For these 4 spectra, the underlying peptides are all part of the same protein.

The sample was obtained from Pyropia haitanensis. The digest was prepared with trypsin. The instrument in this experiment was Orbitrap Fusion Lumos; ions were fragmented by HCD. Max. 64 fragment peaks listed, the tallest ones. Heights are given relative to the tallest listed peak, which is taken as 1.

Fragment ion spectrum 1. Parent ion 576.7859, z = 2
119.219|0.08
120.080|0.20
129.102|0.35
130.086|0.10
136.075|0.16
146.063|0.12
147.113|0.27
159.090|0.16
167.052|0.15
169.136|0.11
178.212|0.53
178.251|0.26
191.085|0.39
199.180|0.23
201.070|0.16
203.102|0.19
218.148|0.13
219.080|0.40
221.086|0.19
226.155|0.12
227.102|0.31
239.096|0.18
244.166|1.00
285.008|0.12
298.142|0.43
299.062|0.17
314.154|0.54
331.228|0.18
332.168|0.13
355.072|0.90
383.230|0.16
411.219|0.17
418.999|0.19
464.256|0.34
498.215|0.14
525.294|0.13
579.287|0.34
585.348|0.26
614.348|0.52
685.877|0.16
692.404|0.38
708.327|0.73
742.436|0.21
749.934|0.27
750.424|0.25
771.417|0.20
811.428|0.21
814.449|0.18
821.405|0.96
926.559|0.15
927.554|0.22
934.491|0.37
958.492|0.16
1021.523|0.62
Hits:
#1 MSIIEDGYPK (confidence 99%)
Peak identities:
119.219|0.08 unassigned
120.080|0.20 unassigned
129.102|0.35 y1-H2O
130.086|0.10 y1-NH3
136.075|0.16 imm Y
146.063|0.12 unassigned
147.113|0.27 y1
159.090|0.16 unassigned
167.052|0.15 unassigned
169.136|0.11 unassigned
178.212|0.53 unassigned
178.251|0.26 unassigned
191.085|0.39 a2
199.180|0.23 unassigned
201.070|0.16 b2-H2O
203.102|0.19 unassigned
218.148|0.13 unassigned
219.080|0.40 b2
221.086|0.19 unassigned
226.155|0.12 y2-H2O
227.102|0.31 unassigned
239.096|0.18 unassigned
244.166|1.00 y2
285.008|0.12 unassigned
298.142|0.43 unassigned
299.062|0.17 unassigned
314.154|0.54 b3-H2O
331.228|0.18 unassigned
332.168|0.13 b3
355.072|0.90 unassigned
383.230|0.16 unassigned
411.219|0.17 unassigned
418.999|0.19 unassigned
464.256|0.34 y4
498.215|0.14 unassigned
525.294|0.13 unassigned
579.287|0.34 unassigned
585.348|0.26 unassigned
614.348|0.52 unassigned
685.877|0.16 unassigned
692.404|0.38 unassigned
708.327|0.73 y6
742.436|0.21 unassigned
749.934|0.27 unassigned
750.424|0.25 unassigned
771.417|0.20 unassigned
811.428|0.21 unassigned
814.449|0.18 unassigned
821.405|0.96 y7
926.559|0.15 unassigned
927.554|0.22 unassigned
934.491|0.37 y8
958.492|0.16 unassigned
1021.523|0.62 y9

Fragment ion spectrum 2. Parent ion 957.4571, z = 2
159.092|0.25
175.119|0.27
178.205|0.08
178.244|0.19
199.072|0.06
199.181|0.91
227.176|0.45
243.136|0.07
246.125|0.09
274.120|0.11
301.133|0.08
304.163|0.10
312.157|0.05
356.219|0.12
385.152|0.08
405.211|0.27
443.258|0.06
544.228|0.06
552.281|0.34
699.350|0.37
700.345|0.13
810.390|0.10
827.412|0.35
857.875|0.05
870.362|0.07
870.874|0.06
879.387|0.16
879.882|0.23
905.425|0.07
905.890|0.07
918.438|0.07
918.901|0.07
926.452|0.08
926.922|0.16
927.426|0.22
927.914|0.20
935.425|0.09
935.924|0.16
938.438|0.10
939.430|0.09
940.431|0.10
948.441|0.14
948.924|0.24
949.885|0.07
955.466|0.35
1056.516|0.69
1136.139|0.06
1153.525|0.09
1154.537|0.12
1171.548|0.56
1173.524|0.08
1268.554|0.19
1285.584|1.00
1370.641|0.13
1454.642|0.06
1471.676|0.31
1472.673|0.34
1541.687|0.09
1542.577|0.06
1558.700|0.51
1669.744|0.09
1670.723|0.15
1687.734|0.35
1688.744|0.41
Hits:
#1 LIESWNDTQQFFTER (confidence 99%)
Peak identities:
159.092|0.25 imm W
175.119|0.27 y1
178.205|0.08 unassigned
178.244|0.19 unassigned
199.072|0.06 unassigned
199.181|0.91 a2
227.176|0.45 b2
243.136|0.07 IE internal
246.125|0.09 SW-CO internal
274.120|0.11 SW internal
301.133|0.08 WN internal
304.163|0.10 y2
312.157|0.05 unassigned
356.219|0.12 b3
385.152|0.08 unassigned
405.211|0.27 y3
443.258|0.06 b4
544.228|0.06 unassigned
552.281|0.34 y4
699.350|0.37 y5
700.345|0.13 unassigned
810.390|0.10 y6-NH3
827.412|0.35 y6
857.875|0.05 unassigned
870.362|0.07 unassigned
870.874|0.06 unassigned
879.387|0.16 unassigned
879.882|0.23 unassigned
905.425|0.07 unassigned
905.890|0.07 unassigned
918.438|0.07 unassigned
918.901|0.07 unassigned
926.452|0.08 unassigned
926.922|0.16 unassigned
927.426|0.22 unassigned
927.914|0.20 unassigned
935.425|0.09 unassigned
935.924|0.16 unassigned
938.438|0.10 y7-NH3
939.430|0.09 unassigned
940.431|0.10 unassigned
948.441|0.14 unassigned
948.924|0.24 unassigned
949.885|0.07 unassigned
955.466|0.35 y7
1056.516|0.69 y8
1136.139|0.06 unassigned
1153.525|0.09 y9-H2O
1154.537|0.12 y9-H2O iso1
1171.548|0.56 y9
1173.524|0.08 unassigned
1268.554|0.19 y10-NH3
1285.584|1.00 y10
1370.641|0.13 unassigned
1454.642|0.06 y11-NH3
1471.676|0.31 y11
1472.673|0.34 y11 iso1
1541.687|0.09 y12-NH3
1542.577|0.06 unassigned
1558.700|0.51 y12
1669.744|0.09 y13-H2O
1670.723|0.15 y13-NH3
1687.734|0.35 y13
1688.744|0.41 y13 iso1

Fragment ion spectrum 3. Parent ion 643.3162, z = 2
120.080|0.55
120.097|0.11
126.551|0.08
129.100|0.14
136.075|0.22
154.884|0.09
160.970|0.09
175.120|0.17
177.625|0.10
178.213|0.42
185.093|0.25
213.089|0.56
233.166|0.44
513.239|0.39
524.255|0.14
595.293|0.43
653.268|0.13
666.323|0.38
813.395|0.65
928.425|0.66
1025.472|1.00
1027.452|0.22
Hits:
#1 LFPDFAAEGYR (confidence 99%)
Peak identities:
120.080|0.55 imm F
120.097|0.11 unassigned
126.551|0.08 unassigned
129.100|0.14 unassigned
136.075|0.22 imm Y
154.884|0.09 unassigned
160.970|0.09 unassigned
175.120|0.17 y1
177.625|0.10 unassigned
178.213|0.42 unassigned
185.093|0.25 PD-CO internal
213.089|0.56 PD internal
233.166|0.44 a2
513.239|0.39 y9^2
524.255|0.14 y4
595.293|0.43 y5
653.268|0.13 unassigned
666.323|0.38 y6
813.395|0.65 y7
928.425|0.66 y8
1025.472|1.00 y9
1027.452|0.22 unassigned

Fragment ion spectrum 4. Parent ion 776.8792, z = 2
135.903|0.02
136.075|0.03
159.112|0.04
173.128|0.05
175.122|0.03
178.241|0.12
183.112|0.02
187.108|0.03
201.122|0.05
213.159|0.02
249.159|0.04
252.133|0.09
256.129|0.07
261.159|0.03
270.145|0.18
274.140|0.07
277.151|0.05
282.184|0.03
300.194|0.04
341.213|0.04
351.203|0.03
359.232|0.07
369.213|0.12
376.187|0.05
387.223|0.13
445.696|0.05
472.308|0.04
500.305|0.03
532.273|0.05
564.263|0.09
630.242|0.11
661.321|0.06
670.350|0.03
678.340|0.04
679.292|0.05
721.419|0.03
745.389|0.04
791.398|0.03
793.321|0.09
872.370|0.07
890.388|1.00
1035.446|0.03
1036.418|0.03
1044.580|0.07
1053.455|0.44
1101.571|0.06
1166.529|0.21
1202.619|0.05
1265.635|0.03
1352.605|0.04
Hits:
#1 ISSVLYPNDSTDGGK (confidence 99%)
Peak identities:
135.903|0.02 unassigned
136.075|0.03 imm Y
159.112|0.04 unassigned
173.128|0.05 a2
175.122|0.03 unassigned
178.241|0.12 unassigned
183.112|0.02 b2-H2O
187.108|0.03 y2-NH3
201.122|0.05 b2
213.159|0.02 VL internal
249.159|0.04 unassigned
252.133|0.09 unassigned
256.129|0.07 SSV-H2O internal
261.159|0.03 y3
270.145|0.18 b3-H2O
274.140|0.07 SSV internal
277.151|0.05 unassigned
282.184|0.03 SVL-H2O internal
300.194|0.04 SVL internal
341.213|0.04 unassigned
351.203|0.03 unassigned
359.232|0.07 a4
369.213|0.12 b4-H2O
376.187|0.05 y4
387.223|0.13 b4
445.696|0.05 y9^2
472.308|0.04 unassigned
500.305|0.03 b5
532.273|0.05 unassigned
564.263|0.09 y6
630.242|0.11 PNDSTD internal
661.321|0.06 unassigned
670.350|0.03 unassigned
678.340|0.04 unassigned
679.292|0.05 y7
721.419|0.03 unassigned
745.389|0.04 unassigned
791.398|0.03 unassigned
793.321|0.09 y8
872.370|0.07 y9-H2O
890.388|1.00 y9
1035.446|0.03 y10-H2O
1036.418|0.03 y10-NH3
1044.580|0.07 unassigned
1053.455|0.44 y10
1101.571|0.06 unassigned
1166.529|0.21 y11
1202.619|0.05 unassigned
1265.635|0.03 unassigned
1352.605|0.04 unassigned

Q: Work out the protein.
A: Uncharacterized protein (I4F81_011762, A0ACC3CG76, Pyropia yezoensis).

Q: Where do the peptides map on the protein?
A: LIESWNDTQQFFTER (99-113), ISSVLYPNDSTDGGK (312-326), MSIIEDGYPK (457-466), LFPDFAAEGYR (496-506).

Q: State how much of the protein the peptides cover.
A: Of the 883 residues in the protein, the peptides cover 51, or 6%.